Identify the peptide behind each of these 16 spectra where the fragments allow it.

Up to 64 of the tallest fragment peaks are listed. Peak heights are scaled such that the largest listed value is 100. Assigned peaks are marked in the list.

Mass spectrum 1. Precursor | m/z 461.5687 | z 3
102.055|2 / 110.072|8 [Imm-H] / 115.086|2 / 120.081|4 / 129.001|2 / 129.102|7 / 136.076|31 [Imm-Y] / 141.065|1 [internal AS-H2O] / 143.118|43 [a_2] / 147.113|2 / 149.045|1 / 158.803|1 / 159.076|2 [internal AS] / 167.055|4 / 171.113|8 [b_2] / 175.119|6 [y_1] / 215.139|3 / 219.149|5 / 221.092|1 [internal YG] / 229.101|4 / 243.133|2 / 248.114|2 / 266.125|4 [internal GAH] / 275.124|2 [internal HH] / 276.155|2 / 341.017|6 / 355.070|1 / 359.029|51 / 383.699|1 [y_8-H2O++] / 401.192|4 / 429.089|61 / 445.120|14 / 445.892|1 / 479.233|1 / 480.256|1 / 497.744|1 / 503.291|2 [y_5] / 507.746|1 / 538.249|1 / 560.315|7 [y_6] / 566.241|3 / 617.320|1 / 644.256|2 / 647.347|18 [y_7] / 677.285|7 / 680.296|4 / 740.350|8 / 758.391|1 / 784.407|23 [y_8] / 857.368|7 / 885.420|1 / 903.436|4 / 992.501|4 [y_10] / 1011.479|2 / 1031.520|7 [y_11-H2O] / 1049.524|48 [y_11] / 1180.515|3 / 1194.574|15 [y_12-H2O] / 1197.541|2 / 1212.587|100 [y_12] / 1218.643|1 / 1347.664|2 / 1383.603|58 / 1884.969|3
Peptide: GLYGAHHSGGASLR (confidence 0.99)
Formula: C59H91N21O18
Calculated monoisotopic mass: 1381.6851 Da
Share of listed intensity explained: 52%
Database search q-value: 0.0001
From protein: DnaJ homolog subfamily C member 14 (DNAJC14, Q6Y2X3)
Stretches of unproven order: G1-L2, A5-H6, G10-L13

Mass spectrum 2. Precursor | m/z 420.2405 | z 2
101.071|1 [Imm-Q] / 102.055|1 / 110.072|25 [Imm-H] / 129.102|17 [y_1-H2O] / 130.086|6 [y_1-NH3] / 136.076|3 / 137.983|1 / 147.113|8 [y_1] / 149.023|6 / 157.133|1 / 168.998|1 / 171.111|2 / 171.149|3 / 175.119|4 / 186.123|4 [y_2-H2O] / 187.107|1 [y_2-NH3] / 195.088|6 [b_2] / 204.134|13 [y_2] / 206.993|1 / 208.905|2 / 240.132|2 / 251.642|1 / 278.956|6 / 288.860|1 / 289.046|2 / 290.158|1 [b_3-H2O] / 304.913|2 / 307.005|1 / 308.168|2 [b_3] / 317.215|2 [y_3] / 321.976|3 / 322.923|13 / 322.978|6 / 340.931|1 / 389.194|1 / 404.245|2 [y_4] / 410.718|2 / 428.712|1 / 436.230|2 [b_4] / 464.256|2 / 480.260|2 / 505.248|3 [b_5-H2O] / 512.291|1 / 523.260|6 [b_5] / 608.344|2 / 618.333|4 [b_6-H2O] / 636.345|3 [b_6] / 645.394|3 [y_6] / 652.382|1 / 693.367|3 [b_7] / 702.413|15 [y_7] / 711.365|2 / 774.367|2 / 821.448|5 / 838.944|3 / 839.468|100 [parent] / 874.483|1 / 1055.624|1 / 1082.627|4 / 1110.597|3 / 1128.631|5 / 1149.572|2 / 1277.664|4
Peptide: HGLQSLGK (confidence 0.99)
Formula: C36H62N12O11
Calculated monoisotopic mass: 838.4661 Da
Share of listed intensity explained: 67%
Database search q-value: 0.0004
Stretches of unproven order: none

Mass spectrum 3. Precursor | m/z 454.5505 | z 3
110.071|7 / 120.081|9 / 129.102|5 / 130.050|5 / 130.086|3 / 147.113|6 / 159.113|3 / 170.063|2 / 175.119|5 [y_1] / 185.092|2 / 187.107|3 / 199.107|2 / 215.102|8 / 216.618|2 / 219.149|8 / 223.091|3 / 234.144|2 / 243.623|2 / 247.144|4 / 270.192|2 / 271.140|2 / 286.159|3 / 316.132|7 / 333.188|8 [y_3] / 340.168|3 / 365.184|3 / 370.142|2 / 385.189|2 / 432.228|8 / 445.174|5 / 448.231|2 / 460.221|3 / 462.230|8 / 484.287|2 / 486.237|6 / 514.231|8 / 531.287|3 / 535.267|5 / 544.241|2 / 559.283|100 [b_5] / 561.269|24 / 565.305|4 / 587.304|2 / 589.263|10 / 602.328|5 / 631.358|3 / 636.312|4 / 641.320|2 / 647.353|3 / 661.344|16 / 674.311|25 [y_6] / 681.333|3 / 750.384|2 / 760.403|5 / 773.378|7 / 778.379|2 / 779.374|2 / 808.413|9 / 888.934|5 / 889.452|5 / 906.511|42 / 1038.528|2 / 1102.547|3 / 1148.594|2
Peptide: MVLSQEEPDSAR (confidence 0.80)

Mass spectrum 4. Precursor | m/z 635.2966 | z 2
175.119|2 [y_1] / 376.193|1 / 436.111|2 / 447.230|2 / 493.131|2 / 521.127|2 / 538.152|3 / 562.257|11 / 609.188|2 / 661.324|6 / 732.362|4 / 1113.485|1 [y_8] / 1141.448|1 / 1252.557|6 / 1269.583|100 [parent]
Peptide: RFFEEEQER (confidence 0.90)
Formula: C55H80N16O19
Calculated monoisotopic mass: 1268.5786 Da
Share of listed intensity explained: 71%
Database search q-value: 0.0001
From protein: Trafficking kinesin-binding protein 1 (TRAK1, Q9UPV9)
Stretches of unproven order: F2-E8

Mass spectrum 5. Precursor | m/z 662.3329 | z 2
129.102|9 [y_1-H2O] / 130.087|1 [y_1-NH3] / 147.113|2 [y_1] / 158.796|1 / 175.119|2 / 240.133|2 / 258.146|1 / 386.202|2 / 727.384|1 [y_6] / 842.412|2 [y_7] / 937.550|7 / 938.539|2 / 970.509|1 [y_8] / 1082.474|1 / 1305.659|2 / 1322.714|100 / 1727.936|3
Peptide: (-17.03)-QLEKDFSSMKK (confidence 0.90)
Formula: C58H94N14O19S
Calculated monoisotopic mass: 1322.6540 Da
Share of listed intensity explained: 12%
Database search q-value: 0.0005
From protein: Large ribosomal subunit protein uL3 (RPL3, P39023)
Stretches of unproven order: Q1-E3, F6-K10

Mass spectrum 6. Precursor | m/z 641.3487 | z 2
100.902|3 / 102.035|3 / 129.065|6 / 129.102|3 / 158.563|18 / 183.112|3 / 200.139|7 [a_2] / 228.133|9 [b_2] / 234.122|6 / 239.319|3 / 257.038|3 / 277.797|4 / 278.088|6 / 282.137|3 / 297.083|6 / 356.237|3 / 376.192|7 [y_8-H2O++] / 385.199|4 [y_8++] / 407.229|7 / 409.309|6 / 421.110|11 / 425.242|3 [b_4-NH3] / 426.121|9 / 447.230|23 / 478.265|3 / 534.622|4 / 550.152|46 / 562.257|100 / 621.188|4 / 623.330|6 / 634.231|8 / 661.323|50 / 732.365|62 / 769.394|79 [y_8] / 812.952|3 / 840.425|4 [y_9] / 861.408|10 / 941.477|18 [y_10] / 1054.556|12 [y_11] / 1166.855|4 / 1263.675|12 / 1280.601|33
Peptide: QVLTAPGSAGQPR (confidence 0.90)
Formula: C54H92N18O18
Calculated monoisotopic mass: 1280.6837 Da
Share of listed intensity explained: 23%
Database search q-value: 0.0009
From protein: Kelch domain-containing protein 4 (KLHDC4, Q8TBB5)
Stretches of unproven order: Q1-V2, P6-R13

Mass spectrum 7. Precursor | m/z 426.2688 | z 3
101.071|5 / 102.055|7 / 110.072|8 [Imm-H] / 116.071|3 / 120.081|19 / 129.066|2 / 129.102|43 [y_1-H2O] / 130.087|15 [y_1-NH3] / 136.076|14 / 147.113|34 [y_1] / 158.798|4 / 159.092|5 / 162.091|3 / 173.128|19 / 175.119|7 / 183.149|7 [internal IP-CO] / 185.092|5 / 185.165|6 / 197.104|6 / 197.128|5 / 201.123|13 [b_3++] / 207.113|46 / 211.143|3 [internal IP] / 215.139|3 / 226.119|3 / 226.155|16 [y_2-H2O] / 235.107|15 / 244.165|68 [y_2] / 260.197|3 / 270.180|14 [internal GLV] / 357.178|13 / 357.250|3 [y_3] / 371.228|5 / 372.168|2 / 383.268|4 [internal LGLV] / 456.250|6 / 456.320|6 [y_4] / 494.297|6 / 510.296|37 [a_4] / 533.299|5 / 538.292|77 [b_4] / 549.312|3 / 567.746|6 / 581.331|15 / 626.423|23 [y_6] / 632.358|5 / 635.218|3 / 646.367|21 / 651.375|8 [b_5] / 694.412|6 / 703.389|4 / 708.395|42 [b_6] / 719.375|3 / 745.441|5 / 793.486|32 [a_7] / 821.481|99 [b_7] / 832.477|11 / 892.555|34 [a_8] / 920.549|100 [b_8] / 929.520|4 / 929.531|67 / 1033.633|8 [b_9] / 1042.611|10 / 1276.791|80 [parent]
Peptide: LRMHLGLVIPK (confidence 0.99)
Formula: C59H105N17O12S
Calculated monoisotopic mass: 1275.7849 Da
Share of listed intensity explained: 67%
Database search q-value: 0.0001
From protein: Aspartyl/asparaginyl beta-hydroxylase (ASPH, Q12797)
Stretches of unproven order: L1-M3

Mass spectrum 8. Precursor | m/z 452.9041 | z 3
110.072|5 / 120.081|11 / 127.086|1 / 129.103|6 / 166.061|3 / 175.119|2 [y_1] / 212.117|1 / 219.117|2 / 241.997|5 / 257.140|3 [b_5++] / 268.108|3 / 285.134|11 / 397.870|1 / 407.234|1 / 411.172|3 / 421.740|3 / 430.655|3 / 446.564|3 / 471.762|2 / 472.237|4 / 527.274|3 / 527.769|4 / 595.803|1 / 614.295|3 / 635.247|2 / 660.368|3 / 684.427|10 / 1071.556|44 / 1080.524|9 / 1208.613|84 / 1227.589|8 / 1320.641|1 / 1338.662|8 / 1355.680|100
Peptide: RTGPTQQQVEGR (confidence 0.60)

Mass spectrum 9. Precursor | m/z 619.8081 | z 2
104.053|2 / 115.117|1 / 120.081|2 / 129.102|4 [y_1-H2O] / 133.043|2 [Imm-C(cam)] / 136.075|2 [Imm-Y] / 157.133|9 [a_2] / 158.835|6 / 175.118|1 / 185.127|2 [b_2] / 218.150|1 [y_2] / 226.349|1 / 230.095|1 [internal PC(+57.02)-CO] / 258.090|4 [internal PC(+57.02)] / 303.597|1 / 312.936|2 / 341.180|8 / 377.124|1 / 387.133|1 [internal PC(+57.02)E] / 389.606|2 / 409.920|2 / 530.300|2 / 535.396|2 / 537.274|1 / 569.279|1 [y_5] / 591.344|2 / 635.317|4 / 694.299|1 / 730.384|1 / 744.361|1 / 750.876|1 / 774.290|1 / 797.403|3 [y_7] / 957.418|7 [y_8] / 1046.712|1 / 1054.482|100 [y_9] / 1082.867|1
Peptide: ALPC(+57.02)EVSTYAK (confidence 0.90)
Formula: C54H87N13O18S
Calculated monoisotopic mass: 1237.6013 Da
Share of listed intensity explained: 73%
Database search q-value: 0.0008
From protein: Diacylglycerol kinase alpha (DGKA, P23743)
Stretches of unproven order: A1-L2, E5-V6, S7-Y9, A10-K11

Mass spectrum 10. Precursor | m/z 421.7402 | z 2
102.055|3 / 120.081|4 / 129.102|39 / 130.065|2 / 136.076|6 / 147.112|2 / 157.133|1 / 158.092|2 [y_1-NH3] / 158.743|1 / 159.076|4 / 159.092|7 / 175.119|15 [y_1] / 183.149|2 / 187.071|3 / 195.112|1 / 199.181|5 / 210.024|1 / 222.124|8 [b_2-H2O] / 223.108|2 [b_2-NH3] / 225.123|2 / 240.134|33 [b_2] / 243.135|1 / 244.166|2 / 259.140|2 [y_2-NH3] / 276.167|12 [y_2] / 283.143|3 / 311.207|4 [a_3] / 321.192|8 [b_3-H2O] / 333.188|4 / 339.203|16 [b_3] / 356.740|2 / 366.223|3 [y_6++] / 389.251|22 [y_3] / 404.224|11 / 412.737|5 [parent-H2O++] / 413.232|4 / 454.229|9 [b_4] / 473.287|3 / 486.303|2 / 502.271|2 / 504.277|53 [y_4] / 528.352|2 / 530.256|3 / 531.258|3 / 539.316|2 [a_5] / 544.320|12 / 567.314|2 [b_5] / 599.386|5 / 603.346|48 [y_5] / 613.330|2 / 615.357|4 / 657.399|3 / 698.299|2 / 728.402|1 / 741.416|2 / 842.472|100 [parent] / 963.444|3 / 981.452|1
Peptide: (-17.03)-QKVDLTR (confidence 0.99)
Formula: C36H63N11O12
Calculated monoisotopic mass: 841.4658 Da
Share of listed intensity explained: 68%
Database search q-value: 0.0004
Stretches of unproven order: none

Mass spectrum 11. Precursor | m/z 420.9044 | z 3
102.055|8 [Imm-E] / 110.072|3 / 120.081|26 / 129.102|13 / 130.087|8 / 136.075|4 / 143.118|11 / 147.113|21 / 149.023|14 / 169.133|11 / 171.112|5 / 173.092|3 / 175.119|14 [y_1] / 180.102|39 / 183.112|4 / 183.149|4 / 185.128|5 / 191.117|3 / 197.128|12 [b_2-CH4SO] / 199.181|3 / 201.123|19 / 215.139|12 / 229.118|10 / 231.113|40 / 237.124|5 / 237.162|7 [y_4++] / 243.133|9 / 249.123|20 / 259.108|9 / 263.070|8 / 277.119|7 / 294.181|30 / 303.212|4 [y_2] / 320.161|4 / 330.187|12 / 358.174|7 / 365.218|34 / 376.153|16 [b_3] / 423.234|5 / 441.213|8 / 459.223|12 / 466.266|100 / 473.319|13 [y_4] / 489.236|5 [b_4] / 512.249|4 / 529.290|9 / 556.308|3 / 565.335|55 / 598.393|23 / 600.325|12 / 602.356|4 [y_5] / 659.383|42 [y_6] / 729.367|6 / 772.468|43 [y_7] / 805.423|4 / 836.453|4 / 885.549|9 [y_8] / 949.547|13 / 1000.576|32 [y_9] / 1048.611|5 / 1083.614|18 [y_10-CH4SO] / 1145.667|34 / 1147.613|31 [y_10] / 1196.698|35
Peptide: LM(+15.99)DLLGEGLKR (confidence 0.99)
Formula: C54H97N15O17S
Calculated monoisotopic mass: 1259.6908 Da
Share of listed intensity explained: 26%
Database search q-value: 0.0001
From protein: Arginine--tRNA ligase, cytoplasmic (RARS1, P54136)
Stretches of unproven order: G8-L9

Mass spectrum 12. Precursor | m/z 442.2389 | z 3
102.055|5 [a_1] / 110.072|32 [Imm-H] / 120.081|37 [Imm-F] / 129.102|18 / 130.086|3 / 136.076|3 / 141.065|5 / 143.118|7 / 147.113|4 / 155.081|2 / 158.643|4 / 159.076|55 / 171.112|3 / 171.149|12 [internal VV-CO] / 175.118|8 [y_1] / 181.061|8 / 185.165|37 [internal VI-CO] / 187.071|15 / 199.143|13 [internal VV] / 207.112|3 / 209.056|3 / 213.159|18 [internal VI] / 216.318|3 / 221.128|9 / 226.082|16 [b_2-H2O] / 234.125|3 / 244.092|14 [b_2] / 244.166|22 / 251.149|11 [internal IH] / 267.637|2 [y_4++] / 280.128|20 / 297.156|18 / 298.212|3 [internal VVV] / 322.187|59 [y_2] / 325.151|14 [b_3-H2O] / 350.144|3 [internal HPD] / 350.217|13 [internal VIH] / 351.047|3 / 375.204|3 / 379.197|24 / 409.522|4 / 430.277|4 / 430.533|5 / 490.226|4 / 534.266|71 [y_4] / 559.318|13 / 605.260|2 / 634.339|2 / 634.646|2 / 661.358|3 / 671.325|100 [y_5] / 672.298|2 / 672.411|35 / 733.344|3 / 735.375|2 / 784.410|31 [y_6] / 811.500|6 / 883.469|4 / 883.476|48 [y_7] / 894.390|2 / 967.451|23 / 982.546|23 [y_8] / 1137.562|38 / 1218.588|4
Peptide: ENVVVIHPDFR (confidence 0.99)
Formula: C60H93N17O17
Calculated monoisotopic mass: 1323.6935 Da
Share of listed intensity explained: 59%
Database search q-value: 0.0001
From protein: von Willebrand factor A domain-containing protein 8 (VWA8, A3KMH1)
Stretches of unproven order: E1-N2, P8-D9

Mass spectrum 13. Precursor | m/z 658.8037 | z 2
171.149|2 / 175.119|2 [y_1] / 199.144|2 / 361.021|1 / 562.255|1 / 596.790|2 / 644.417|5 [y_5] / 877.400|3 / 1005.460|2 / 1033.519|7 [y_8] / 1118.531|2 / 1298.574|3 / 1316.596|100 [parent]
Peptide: (-17.03)-QGDNC(+57.02)DSIIRR (confidence 0.90)
Formula: C51H85N19O20S
Calculated monoisotopic mass: 1315.5939 Da
Share of listed intensity explained: 86%
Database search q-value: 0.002
From protein: Leucine--tRNA ligase, cytoplasmic (LARS1, Q9P2J5)
Stretches of unproven order: Q1-D3, N4-D6, S7-R10

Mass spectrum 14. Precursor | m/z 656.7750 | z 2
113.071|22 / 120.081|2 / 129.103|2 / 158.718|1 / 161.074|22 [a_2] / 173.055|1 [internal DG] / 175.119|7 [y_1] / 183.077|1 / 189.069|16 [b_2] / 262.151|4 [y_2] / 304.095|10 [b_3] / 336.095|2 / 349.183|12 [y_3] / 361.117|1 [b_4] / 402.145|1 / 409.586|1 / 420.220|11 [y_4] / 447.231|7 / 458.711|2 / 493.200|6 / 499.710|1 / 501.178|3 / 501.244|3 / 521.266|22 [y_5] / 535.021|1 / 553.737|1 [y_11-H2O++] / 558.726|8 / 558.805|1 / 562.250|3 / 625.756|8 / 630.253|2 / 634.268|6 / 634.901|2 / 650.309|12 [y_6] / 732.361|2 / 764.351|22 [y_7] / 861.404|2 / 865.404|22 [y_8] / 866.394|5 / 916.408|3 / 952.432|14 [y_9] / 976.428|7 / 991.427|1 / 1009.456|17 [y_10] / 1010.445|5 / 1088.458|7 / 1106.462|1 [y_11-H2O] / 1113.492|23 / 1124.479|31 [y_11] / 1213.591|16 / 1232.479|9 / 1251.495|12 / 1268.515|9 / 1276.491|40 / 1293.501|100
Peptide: GMDGSTNETASSR (confidence 0.99)
Formula: C48H81N17O24S
Calculated monoisotopic mass: 1311.5361 Da
Share of listed intensity explained: 41%
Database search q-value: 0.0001
From protein: RRP15-like protein (RRP15, Q9Y3B9)
Stretches of unproven order: G1-M2

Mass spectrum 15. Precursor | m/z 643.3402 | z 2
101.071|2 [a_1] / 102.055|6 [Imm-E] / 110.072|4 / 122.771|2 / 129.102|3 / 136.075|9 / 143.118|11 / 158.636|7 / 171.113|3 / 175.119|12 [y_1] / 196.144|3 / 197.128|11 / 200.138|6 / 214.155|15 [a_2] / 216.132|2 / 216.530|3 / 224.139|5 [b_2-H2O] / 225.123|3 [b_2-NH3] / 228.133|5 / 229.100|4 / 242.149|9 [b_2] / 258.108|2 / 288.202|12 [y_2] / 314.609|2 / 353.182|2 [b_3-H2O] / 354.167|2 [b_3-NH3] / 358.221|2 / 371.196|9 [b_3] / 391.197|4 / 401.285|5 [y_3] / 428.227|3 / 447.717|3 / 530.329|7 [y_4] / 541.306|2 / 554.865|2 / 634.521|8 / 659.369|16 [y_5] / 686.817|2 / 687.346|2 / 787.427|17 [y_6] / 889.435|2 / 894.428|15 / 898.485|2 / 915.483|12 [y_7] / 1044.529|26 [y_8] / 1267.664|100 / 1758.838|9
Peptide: QLEQQEEILR (confidence 0.99)
Formula: C54H92N16O20
Calculated monoisotopic mass: 1284.6674 Da
Share of listed intensity explained: 41%
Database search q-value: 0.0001
From protein: Endoplasmic reticulum lectin 1 (ERLEC1, Q96DZ1)
Stretches of unproven order: Q1-L2

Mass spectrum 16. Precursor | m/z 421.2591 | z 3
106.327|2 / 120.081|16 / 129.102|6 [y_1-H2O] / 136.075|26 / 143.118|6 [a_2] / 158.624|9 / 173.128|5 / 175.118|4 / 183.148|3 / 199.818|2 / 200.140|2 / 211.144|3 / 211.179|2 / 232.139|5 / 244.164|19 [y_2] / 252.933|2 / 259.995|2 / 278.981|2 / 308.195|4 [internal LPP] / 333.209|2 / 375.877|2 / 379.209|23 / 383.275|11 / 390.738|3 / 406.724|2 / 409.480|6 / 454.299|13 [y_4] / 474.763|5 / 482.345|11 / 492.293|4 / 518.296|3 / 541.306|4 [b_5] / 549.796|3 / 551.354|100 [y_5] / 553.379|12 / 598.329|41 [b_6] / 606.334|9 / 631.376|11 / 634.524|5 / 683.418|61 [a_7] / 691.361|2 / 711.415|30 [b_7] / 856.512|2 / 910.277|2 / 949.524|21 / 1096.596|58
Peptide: GLRVDGLPPLPK (confidence 0.90)
Formula: C58H100N16O15
Calculated monoisotopic mass: 1260.7554 Da
Share of listed intensity explained: 50%
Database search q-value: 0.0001
From protein: Protein FAM89A (FAM89A, Q96GI7)
Stretches of unproven order: G1-D5, P9-L10, P11-K12

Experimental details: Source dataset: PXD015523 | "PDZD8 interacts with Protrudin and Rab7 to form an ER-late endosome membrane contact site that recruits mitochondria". Organism: Homo sapiens. DSP-crosslinked HCT116 lysates; antibody pull-down on protein G magnetic beads, on-column trypsin digestion, C18 StageTips; 50 cm PepMap column, 140 min gradient, Q Exactive Plus, data-dependent top-10 HCD; MaxQuant/Andromeda peak lists. Digestion of the proteins employed trypsin. The spectra were recorded on Q Exactive Plus. These are deconvoluted peaks, so an ion of higher charge, the precursor included, can appear at its 1+ m/z.